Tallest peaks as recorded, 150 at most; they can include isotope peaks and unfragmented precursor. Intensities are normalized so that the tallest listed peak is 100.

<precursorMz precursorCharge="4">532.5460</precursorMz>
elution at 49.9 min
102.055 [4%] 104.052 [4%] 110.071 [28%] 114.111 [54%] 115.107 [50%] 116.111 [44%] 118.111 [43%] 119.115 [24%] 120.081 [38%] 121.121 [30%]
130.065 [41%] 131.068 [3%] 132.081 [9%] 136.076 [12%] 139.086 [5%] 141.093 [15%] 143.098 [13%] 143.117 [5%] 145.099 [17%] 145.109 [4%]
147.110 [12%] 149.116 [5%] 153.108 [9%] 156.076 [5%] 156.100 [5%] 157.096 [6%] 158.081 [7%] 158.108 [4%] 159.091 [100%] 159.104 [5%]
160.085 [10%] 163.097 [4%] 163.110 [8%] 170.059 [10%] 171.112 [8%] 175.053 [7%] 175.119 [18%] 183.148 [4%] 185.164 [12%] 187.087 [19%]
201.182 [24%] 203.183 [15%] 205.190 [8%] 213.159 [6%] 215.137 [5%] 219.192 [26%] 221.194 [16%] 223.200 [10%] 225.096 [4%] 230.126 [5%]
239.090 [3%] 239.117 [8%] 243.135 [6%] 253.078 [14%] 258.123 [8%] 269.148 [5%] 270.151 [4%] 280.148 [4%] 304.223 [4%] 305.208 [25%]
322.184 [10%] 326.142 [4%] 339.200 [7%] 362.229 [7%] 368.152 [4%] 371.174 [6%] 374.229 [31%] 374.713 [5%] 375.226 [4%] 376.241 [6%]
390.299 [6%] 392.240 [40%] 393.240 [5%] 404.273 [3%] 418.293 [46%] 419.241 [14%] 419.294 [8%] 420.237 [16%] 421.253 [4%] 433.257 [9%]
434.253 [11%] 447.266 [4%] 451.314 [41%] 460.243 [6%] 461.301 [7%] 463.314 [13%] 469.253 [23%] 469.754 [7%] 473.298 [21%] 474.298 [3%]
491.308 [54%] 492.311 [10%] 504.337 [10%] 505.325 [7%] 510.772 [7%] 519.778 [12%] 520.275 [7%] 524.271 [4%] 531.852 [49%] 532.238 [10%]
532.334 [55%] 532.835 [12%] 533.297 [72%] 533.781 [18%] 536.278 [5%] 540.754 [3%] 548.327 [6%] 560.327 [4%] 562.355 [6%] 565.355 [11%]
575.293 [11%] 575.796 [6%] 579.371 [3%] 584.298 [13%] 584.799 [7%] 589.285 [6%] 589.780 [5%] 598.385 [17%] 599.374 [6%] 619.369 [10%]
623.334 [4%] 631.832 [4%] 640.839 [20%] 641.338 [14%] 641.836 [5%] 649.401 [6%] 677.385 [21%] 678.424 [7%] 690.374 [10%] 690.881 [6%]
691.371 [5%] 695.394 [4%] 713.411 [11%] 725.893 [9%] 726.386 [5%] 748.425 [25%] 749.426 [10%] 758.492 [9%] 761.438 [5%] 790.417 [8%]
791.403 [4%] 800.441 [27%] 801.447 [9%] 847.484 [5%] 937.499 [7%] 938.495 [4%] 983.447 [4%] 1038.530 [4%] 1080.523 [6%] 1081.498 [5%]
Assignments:
451.314,y1 +K(+304.21)
598.385,y2 +F
713.411,y3 +D
800.441,y4 +S
937.499,y5 +H
469.253,y5^2+
1038.530,y6 +T
519.778,y6^2+
584.298,y7^2+ +E
640.839,y8^2+ +I
690.374,y9^2+ +V
725.893,y10^2+ +A
392.240,b1 +(+304.21)-S
491.308,b2 +V
677.385,b3 +W
748.425,b4 +A
847.484,b5 +V
695.394,y3-18
460.243,y5-18^2+
510.772,y6-18^2+
575.293,y7-18^2+
631.832,y8-18^2+
473.298,b2-18
463.314,a2
649.401,a3
143.117,int AV-28
171.112,int AV
185.164,int VI-28
213.159,int VI
215.137,int IE-28
225.096,int HS
230.126,int WA-28
243.135,int IE
258.123,int WA
326.142,int THS
368.152,int ETH
102.055,immonium E
110.071,immonium H
159.091,immonium W
114.111,reporter
115.107,reporter
116.111,reporter
118.111,reporter
119.115,reporter
121.121,reporter
393.240,b1 iso1
469.754,y5^2+ iso1
474.298,b2-18 iso1
492.311,b2 iso1
520.275,y6^2+ iso1
575.796,y7-18^2+ iso1
584.799,y7^2+ iso1
641.338,y8^2+ iso1
641.836,y8^2+ iso2
690.881,y9^2+ iso1
749.426,b4 iso1
801.447,y4 iso1
938.495,y5 iso1
Possible sequences:
1. (+304.21)-SVWAVIETHSDFK(+304.21): almost certain, 99%
Calculated mass: 2126.1622 Da | Mass error: -3.4 ppm | Taxon: Penaeus vannamei | Stretches of unproven order: none

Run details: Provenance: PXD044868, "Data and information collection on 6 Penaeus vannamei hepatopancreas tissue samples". The sample was prepared from Penaeus vannamei. The enzyme used for digestion was trypsin. MS instrument: Q Exactive HF.